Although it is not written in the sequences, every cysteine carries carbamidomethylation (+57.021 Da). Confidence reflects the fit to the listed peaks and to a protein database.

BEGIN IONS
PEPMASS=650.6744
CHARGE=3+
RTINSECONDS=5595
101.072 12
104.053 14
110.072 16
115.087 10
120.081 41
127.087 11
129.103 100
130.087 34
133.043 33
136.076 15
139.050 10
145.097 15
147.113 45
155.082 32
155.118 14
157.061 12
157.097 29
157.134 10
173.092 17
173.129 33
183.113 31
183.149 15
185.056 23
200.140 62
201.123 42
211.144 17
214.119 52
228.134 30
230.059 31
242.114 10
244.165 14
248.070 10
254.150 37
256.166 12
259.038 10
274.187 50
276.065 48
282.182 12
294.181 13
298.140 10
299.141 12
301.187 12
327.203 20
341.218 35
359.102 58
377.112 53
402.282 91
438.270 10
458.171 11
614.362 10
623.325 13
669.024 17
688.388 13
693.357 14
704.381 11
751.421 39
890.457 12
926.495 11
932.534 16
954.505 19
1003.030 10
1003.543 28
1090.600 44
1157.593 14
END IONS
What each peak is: y1 at 147.113 | y2 at 294.181 | y8 at 932.534 | y10 at 1090.600 | y13++ at 688.388 | b2 at 276.065 | b3 at 377.112 | y1-H2O at 129.103 | y1-NH3 at 130.087 | b3-H2O at 359.102 | b4-H2O at 458.171 | a1 at 133.043 | a2 at 248.070 | F immonium at 120.081
Top hit: CDTVVTAISAGPRTLNFK
Match probability: 90%
Chemical formula: C84H140N24O27S
Matched intensity: 32%
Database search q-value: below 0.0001
Species: Mus musculus
Precursor neutral mass: 1949.001 Da
Order taken from the database: C1-D2, T6-I8, S9-A10, G11-N16

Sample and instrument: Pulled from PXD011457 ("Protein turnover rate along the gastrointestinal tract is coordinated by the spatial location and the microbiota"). Derived from Mus musculus. Recorded for this sample: fraction: SAX fraction pH 11. The peptides result from digestion with trypsin. Spectra were acquired by HCD fragmentation.